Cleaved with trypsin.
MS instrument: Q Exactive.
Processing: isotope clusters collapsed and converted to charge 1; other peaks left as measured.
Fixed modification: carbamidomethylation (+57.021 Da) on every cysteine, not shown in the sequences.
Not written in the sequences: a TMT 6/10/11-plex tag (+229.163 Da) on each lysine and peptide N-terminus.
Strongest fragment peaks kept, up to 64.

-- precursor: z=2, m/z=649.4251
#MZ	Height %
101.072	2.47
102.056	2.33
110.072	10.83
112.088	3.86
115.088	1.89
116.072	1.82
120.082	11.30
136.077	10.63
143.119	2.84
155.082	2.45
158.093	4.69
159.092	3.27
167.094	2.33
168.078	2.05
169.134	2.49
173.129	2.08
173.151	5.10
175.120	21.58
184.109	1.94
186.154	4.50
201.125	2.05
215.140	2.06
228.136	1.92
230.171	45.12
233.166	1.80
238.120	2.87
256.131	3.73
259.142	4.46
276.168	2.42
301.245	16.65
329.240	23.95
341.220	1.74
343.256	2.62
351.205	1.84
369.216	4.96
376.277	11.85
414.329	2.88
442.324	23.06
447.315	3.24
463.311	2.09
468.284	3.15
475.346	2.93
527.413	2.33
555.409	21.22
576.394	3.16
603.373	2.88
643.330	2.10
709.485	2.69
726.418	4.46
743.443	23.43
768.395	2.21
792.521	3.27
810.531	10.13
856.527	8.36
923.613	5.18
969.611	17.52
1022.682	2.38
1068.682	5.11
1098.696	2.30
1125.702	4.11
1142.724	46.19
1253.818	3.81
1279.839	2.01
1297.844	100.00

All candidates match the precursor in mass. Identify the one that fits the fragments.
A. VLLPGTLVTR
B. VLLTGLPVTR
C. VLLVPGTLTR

A
How many b and y ions does each candidate match? 12 for A, 10 for B and 9 for C.

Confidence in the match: almost certain
Peak labels: 175.120 (y1) | 276.168 (y2) | 743.443 (y7) | 856.527 (y8) | 969.611 (y9) | 329.240 (b1) | 442.324 (b2) | 555.409 (b3) | 709.485 (b5) | 810.531 (b6) | 923.613 (b7) | 1022.682 (b8) | 158.093 (y1-NH3) | 259.142 (y2-NH3) | 726.418 (y7-NH3) | 792.521 (b6-H2O) | 301.245 (a1) | 414.329 (a2) | 527.413 (a3) | 1297.844 (p) | 238.120 (internal PGT-H2O) | 256.131 (internal PGT) | 369.216 (internal LPGT) | 468.284 (internal PGTLV) | 112.088 (immonium R-NH3) | 230.171 (tag ion)